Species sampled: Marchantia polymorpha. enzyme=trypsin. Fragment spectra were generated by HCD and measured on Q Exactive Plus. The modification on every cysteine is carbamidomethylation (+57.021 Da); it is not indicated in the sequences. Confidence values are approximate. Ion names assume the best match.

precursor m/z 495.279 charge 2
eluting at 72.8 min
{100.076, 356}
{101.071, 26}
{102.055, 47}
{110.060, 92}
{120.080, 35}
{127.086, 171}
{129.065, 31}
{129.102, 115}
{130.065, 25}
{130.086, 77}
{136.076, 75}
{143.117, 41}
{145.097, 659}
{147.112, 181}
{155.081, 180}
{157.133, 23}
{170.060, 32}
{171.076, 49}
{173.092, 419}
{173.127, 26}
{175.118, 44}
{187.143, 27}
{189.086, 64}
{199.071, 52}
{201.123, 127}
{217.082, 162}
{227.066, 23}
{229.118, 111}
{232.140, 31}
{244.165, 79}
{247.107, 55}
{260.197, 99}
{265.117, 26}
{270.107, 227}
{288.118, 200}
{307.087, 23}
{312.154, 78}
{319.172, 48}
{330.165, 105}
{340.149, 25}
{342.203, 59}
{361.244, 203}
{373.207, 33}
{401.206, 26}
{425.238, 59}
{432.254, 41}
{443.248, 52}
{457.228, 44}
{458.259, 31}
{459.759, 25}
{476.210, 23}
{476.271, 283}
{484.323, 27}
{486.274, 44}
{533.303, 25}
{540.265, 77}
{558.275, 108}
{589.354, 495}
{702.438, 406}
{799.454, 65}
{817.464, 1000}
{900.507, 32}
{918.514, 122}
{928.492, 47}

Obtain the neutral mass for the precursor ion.
The neutral mass is 988.543 Da, from (m/z − 1.00728) × 2.

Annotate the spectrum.
147.112 [y1], 260.197 [y2], 361.244 [y3], 476.271 [y4], 589.354 [y5], 702.438 [y6], 817.464 [y7], 918.514 [y8], 459.759 [y8(2+)], 173.092 [b2], 288.118 [b3], 401.206 [b4], 129.102 [y1-18], 130.086 [y1-17], 458.259 [y4-18], 799.454 [y7-18], 900.507 [y8-18], 155.081 [b2-18], 270.107 [b3-18], 145.097 [a2], 373.207 [a4], 486.274 [precursor-18(2+)], 189.086 [TD-28 internal], 199.071 [TD-18 internal], 201.123 [DL-28 internal], 217.082 [TD internal], 229.118 [DL internal], 312.154 [TDL-18 internal], 330.165 [TDL internal], 342.203 [DLL internal], 443.248 [TDLL internal], 457.228 [DLLD internal]

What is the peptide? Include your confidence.
ATDLLDTLK (confident, 99%)

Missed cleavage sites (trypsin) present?
No, none.

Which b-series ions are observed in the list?
b2, b3 and b4.

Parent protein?
Pentacotripeptide-repeat region of PRORP domain-containing protein (AXG93_4685s1040, A0A176WLW2), residues 715 to 723.

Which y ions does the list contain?
y1, y2, y3, y4, y5, y6, y7 and y8.